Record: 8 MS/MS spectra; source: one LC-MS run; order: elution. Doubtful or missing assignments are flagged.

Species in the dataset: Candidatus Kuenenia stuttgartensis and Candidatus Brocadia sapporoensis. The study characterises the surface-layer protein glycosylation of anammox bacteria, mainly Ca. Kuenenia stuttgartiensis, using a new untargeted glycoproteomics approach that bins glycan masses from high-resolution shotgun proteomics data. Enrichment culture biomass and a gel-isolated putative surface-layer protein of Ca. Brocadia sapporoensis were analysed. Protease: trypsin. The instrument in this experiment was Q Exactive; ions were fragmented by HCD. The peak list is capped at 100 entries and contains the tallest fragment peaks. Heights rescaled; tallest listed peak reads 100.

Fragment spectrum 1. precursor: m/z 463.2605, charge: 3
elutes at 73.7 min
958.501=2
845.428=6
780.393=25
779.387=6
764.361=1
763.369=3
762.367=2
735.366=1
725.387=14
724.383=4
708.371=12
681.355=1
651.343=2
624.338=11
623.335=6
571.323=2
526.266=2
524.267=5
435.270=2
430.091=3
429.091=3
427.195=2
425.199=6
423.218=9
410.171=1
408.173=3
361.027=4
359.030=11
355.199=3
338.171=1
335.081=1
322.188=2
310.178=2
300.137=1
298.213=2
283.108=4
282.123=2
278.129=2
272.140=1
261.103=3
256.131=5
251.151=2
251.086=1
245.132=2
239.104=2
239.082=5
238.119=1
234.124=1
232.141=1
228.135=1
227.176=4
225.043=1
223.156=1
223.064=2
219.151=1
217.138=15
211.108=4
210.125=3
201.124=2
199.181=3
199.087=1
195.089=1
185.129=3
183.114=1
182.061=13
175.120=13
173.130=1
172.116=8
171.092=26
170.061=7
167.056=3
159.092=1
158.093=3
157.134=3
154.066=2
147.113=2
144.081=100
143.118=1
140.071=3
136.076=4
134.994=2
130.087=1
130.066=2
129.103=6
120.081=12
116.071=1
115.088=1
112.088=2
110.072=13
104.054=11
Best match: MLLALHGSELFR picked at isotope +1
Confidence: strong
Elemental formula: C63H103N17O16S
Monoisotopic mass: 1385.7489 Da
Share of listed intensity explained: 22%
From protein: Homoserine dehydrogenase (hom, Q1Q4Z4)
Residues: 107-118
Taxon: Kuenenia stuttgartiensis
Measured neutral mass: 1386.760 Da (M+1 peak)
Annotated peaks:
| m/z | ion |
|---|---|
| 217.138 | a2 |
| 110.072 | imm H |
| 175.120 | y1 |
| 708.371 | y6 |
| 120.081 | imm F |
| 104.054 | imm M |
| 423.218 | y7(2+) |
| 845.428 | y7 |
| 158.093 | y1-NH3 |
| 298.213 | int LLA |
| 435.270 | y3 |
| 245.132 | b2 |
| 651.343 | y5 |
| 958.501 | y8 |
| 322.188 | y2 |
| 112.088 | imm R-NH3 |

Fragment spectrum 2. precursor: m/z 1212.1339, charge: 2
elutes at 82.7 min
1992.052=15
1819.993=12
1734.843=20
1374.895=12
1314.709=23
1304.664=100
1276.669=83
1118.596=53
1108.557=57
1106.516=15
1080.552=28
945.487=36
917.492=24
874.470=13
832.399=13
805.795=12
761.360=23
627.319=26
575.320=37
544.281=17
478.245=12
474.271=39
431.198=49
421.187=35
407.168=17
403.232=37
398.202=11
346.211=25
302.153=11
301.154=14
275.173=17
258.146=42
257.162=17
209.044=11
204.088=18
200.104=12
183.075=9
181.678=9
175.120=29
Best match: SAYRGPEAIYPVPFGEITAGAQK picked at isotope +1
Confidence: very strong
Elemental formula: C111H168N28O33
Monoisotopic mass: 2421.2329 Da
Share of listed intensity explained: 72%
From protein: Glutamate synthase (NADPH) large chain (KsCSTR_11170, Q1PYI0)
Residues: 46-68
Taxon: Kuenenia stuttgartiensis
Measured neutral mass: 2422.253 Da (M+1 peak)
Annotated peaks:
| m/z | ion |
|---|---|
| 1304.664 | b12 |
| 1108.557 | b10 |
| 1118.596 | y11 |
| 431.198 | int PFGE |
| 258.146 | y2-NH3 |
| 474.271 | y5 |
| 403.232 | y4 |
| 575.320 | y6 |
| 945.487 | b9 |
| 1080.552 | a10 |
| 627.319 | int PVPFGE |
| 346.211 | y3 |
| 917.492 | a9 |
| 761.360 | b7 |
| 1314.709 | y13 |
| 1734.843 | b16 |
| 275.173 | y2 |
| 257.162 | y2-H2O |
| 544.281 | int PFGEI |
| 301.154 | int TAGA |
| 832.399 | b8 |
| 874.470 | y9 |
| 200.104 | int AQ |
| 478.245 | b4 |
| 302.153 | int PFG |

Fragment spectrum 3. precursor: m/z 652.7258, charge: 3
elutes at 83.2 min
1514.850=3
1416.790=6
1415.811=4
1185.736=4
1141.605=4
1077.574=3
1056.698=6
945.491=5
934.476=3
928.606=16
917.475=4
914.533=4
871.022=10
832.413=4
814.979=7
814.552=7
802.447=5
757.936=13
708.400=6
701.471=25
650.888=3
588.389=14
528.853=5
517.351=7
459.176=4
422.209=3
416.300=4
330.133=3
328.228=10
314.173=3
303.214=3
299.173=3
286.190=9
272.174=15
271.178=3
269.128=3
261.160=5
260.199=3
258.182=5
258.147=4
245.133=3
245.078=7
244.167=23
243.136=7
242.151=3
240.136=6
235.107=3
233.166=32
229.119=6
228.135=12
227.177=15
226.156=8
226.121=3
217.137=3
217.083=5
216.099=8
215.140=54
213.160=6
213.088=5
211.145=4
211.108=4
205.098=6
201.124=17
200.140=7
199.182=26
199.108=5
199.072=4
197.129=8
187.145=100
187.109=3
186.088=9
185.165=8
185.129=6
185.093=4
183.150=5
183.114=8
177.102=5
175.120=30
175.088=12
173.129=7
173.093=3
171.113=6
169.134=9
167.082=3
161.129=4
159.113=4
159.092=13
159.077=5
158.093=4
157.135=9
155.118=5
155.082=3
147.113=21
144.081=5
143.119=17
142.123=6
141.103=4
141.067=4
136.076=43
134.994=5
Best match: TILIVDDEKNILATLKR picked at isotope +1
Confidence: very strong
Elemental formula: C87H155N23O27
Monoisotopic mass: 1954.1463 Da
Share of listed intensity explained: 40%
From protein: Putative two-component response-regulator (Transcription regulator) (KsCSTR_04290, Q1Q0E5)
Residues: 5-21
Taxon: Kuenenia stuttgartiensis
Measured neutral mass: 1955.156 Da (M+1 peak)
Annotated peaks:
| m/z | ion |
|---|---|
| 187.145 | a2 |
| 215.140 | b2 |
| 175.120 | y1 |
| 701.471 | y6 |
| 928.606 | y8 |
| 588.389 | y5 |
| 757.936 | y13(2+) |
| 328.228 | b3 |
| 871.022 | y15(2+) |
| 286.190 | y2-NH3 |
| 197.129 | b2-H2O |
| 200.140 | y3-NH3(2+) |
| 814.552 | y7 |
| 517.351 | y4 |
| 708.400 | y12(2+) |
| 1056.698 | y9 |
| 528.853 | y9(2+) |
| 158.093 | y1-NH3 |
| 1415.811 | y12 |
| 416.300 | y3 |
| 459.176 | int VDDE |
| 1185.736 | y10 |
| 1141.605 | b10 |
| 303.214 | y2 |
| 1514.850 | y13 |
| 650.888 | y11(2+) |
| 330.133 | int VDD |

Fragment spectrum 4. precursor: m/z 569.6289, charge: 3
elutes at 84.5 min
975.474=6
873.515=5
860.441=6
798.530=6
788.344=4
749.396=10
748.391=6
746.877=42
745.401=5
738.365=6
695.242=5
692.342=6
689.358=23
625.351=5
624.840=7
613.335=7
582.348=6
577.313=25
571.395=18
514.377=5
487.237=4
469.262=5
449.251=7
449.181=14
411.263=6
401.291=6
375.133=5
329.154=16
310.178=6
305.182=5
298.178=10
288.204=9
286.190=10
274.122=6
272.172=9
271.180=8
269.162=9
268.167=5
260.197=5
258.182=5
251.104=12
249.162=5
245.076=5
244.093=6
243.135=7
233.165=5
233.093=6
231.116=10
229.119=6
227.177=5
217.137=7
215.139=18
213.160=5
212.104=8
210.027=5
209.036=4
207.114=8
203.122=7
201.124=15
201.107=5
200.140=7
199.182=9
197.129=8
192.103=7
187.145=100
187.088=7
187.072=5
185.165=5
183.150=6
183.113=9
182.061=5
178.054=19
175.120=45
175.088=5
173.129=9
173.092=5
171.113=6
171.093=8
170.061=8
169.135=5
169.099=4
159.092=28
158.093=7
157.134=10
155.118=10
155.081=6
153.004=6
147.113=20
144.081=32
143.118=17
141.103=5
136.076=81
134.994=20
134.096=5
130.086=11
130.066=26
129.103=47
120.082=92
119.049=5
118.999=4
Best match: TLDEGQAGDNLGLLLR + a sodium ion in place of a proton (+21.982 Da) (site open)
Confidence: strong
Measured neutral mass: 1705.865 Da
Annotated peaks:
| m/z | ion |
|---|---|
| 187.145 | a2 |
| 175.120 | y1 |
| 746.877 | y14(2+) |
| 689.358 | y13(2+) |
| 215.139 | b2 |
| 571.395 | y5 |
| 288.204 | y2 |
| 271.180 | y2-NH3 |
| 197.129 | b2-H2O |
| 158.093 | y1-NH3 |
| 624.840 | y12(2+) |
| 401.291 | y3 |
| 798.530 | y7 |
| 738.365 | y14-NH3(2+) |
| 514.377 | y4 |

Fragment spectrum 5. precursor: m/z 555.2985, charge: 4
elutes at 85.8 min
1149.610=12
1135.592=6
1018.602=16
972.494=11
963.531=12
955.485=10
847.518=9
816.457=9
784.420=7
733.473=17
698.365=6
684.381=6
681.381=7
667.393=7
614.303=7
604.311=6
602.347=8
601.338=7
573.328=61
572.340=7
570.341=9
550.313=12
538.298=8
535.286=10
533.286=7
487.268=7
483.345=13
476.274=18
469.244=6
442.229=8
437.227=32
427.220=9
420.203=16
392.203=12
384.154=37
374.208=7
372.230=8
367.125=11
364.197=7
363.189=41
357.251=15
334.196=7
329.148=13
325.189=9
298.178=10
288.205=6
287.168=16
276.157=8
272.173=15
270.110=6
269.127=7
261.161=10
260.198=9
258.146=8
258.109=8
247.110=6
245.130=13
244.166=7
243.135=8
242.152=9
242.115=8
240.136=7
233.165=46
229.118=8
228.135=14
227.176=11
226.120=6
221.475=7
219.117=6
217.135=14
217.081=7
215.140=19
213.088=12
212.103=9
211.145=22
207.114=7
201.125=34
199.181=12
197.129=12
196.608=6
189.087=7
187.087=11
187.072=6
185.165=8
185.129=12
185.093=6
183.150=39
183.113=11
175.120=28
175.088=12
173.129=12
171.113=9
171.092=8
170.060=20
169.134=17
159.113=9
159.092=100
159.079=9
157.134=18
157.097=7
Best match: KKDISPFFWPN(deam)GNLPISEK
Confidence: moderate
Not ruled out: KKDISPFFWPNGN(deam)LPISEK (very weak)
Measured neutral mass: 2217.165 Da
Annotated peaks (top candidate):
| m/z | ion |
|---|---|
| 159.092 | imm W |
| 573.328 | y5 |
| 363.189 | y3 |
| 384.154 | int PN(deam)GN |
| 476.274 | y4 |
| 287.168 | y5(2+) |
| 963.531 | b8 |
| 1149.610 | b9 |
| 972.494 | y9 |
| 535.286 | y10(2+) |
| 298.178 | int ISP |
| 955.485 | y9-NH3 |
| 816.457 | b7 |
| 325.189 | int NLP |
| 427.220 | int PISE |
| 258.146 | y2-H2O |
| 372.230 | b3 |
| 276.157 | y2 |
| 572.340 | b5 |
| 270.110 | int PN(deam)G |

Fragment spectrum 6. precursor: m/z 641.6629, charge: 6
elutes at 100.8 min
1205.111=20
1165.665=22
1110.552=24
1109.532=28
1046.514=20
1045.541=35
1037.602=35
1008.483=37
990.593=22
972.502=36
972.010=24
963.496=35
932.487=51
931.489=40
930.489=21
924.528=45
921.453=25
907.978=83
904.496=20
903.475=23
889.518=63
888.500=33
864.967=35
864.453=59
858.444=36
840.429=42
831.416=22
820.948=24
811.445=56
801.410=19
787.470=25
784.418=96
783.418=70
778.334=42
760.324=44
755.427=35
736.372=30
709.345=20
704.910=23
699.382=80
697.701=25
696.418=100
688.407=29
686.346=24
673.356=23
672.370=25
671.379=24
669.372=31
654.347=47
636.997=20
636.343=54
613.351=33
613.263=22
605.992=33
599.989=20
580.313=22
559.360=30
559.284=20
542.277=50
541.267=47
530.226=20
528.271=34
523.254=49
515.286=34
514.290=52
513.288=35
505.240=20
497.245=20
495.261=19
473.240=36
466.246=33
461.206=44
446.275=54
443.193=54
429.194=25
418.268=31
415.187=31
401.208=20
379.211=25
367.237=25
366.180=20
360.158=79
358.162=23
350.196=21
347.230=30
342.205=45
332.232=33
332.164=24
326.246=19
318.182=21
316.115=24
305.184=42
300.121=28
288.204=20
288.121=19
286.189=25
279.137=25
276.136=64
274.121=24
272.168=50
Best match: GTTEGLIFGVPDFTSTEFQSSMTDKQIIDHINKGK picked at isotope +3
Confidence: strong
Elemental formula: C169H265N43O57S
Monoisotopic mass: 3840.8880 Da
Share of listed intensity explained: 32%
From protein: Class I small soluble cyt c (naxS, Q1Q7P3)
Residues: 64-98
Taxon: Kuenenia stuttgartiensis
Measured neutral mass: 3843.934 Da (M+3 peak)
Annotated peaks:
| m/z | ion |
|---|---|
| 696.418 | y6 |
| 907.978 | y16(2+) |
| 360.158 | int PDF |
| 864.453 | y15(2+) |
| 811.445 | y7 |
| 446.275 | y4 |
| 654.347 | b7-H2O |
| 541.267 | b6-H2O |
| 342.205 | int IID |
| 924.528 | y8 |
| 461.206 | int PDFT |
| 858.444 | b9-H2O |
| 473.240 | int TDKQ |
| 1037.602 | y9 |
| 1045.541 | y18(2+) |
| 755.427 | y13(2+) |
| 963.496 | y17-NH3(2+) |
| 332.232 | y3 |
| 559.360 | y5 |
| 972.010 | y17(2+) |
| 820.948 | y14(2+) |
| 704.910 | y12(2+) |
| 1165.665 | y10 |
| 318.182 | int IFG |
| 366.180 | int IDH |
| 401.208 | int TEGL |
| 288.121 | int TEG |
| 801.410 | b8-H2O |

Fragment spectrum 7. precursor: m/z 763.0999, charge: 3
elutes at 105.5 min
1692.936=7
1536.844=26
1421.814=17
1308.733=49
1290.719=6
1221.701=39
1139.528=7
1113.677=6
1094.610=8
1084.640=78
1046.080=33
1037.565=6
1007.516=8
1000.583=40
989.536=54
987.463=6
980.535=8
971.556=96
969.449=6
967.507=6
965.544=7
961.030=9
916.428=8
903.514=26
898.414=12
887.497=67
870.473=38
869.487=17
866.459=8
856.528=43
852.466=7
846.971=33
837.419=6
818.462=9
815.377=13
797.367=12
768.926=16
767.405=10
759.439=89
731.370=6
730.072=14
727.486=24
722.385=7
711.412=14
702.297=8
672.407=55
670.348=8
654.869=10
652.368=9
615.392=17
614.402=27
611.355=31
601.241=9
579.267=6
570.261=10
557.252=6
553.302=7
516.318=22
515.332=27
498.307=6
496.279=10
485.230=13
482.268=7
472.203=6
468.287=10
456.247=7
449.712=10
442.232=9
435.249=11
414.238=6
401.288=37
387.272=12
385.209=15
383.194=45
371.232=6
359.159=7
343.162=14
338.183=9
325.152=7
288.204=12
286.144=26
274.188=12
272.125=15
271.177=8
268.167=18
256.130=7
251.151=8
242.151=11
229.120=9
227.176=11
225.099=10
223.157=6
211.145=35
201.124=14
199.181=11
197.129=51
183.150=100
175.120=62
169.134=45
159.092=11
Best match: VPLGDLGVDLSHLDELVQIVR
Confidence: very strong
Elemental formula: C102H171N27O32
Monoisotopic mass: 2286.2583 Da
Share of listed intensity explained: 64%
Measured neutral mass: 2286.278 Da
Annotated peaks:
| m/z | ion |
|---|---|
| 183.150 | int PL-CO |
| 971.556 | y8 |
| 1084.640 | y9 |
| 175.120 | y1 |
| 989.536 | y18(2+) |
| 197.129 | b2 |
| 1308.733 | y11 |
| 383.194 | int PLGD |
| 169.134 | a2 |
| 856.528 | y7 |
| 1221.701 | y10 |
| 211.145 | int PL |
| 846.971 | y15(2+) |
| 1046.080 | y19(2+) |
| 611.355 | y10(2+) |
| 515.332 | y4 |
| 614.402 | y5 |
| 286.144 | int LGD |
| 1536.844 | y13 |
| 903.514 | y16(2+) |
| 727.486 | y6 |
| 268.167 | int PLG |
| 1421.814 | y12 |
| 768.926 | y13(2+) |
| 272.125 | int GVD |
| 385.209 | int DLGV |
| 343.162 | int GDLG |
| 730.072 | y20(3+) |
| 201.124 | int LS |
| 711.412 | y12(2+) |
| 387.272 | y3 |
| 274.188 | y2 |
| 242.151 | int QI |
| 496.279 | int PLGDL |
| 225.099 | int SH |
| 654.869 | y11(2+) |
| 818.462 | y14(2+) |
| 961.030 | y17(2+) |
| 338.183 | int LSH |
| 229.120 | int DL |
| 652.368 | b7 |
| 980.535 | y18-H2O(2+) |
| 251.151 | int HL |
| 866.459 | b9 |
| 1094.610 | y20(2+) |
| 553.302 | int PLGDLG |
| 1692.936 | y15 |
| 482.268 | b5 |
| 1290.719 | y11-H2O |
| 1037.565 | y19-NH3(2+) |
| 498.307 | y4-NH3 |
| 223.157 | int HL-CO |

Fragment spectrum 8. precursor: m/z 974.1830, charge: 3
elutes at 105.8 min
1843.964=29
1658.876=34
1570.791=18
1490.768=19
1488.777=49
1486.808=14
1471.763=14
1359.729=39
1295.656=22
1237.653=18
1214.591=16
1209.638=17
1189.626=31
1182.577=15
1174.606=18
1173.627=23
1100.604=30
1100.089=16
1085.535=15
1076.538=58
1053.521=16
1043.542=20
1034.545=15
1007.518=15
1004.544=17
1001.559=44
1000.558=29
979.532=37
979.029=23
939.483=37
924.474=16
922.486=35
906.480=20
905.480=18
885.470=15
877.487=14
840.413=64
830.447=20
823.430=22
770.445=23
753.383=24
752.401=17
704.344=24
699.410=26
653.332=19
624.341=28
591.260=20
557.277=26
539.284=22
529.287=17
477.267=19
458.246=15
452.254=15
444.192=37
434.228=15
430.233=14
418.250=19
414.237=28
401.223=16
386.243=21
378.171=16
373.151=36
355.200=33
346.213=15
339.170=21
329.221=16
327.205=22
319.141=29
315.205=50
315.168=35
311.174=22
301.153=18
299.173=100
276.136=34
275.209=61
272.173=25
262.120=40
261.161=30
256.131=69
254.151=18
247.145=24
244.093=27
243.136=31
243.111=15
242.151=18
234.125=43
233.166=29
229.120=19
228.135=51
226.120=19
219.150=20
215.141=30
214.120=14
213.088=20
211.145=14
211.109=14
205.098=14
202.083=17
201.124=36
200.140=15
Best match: LANFGAFLELGQGIEGLLHVSEFSDKK picked at isotope +1
Confidence: strong
Elemental formula: C134H207N33O40
Monoisotopic mass: 2918.5178 Da
Share of listed intensity explained: 34%
Measured neutral mass: 2919.527 Da (M+1 peak)
Annotated peaks:
| m/z | ion |
|---|---|
| 299.173 | b3 |
| 840.413 | y7 |
| 275.209 | y2 |
| 1076.538 | y9 |
| 1488.777 | y13 |
| 1359.729 | y12 |
| 979.532 | y18(2+) iso1 |
| 939.483 | y8 |
| 922.486 | y17(2+) |
| 276.136 | int FGA |
| 1658.876 | y15 |
| 1189.626 | y10 |
| 319.141 | int NFG |
| 624.341 | y5 |
| 557.277 | b6-NH3 |
| 704.344 | b7-NH3 |
| 753.383 | y6 |
| 979.029 | y18(2+) |
| 1173.627 | y21(2+) |
| 1043.542 | y19(2+) |
| 477.267 | y4 |
| 1237.653 | y23(2+) |
| 1100.089 | y20(2+) |
| 885.470 | y16-NH3(2+) |
| 243.111 | int GQG |
| 1034.545 | y19-H2O(2+) |
| 1471.763 | y13-NH3 |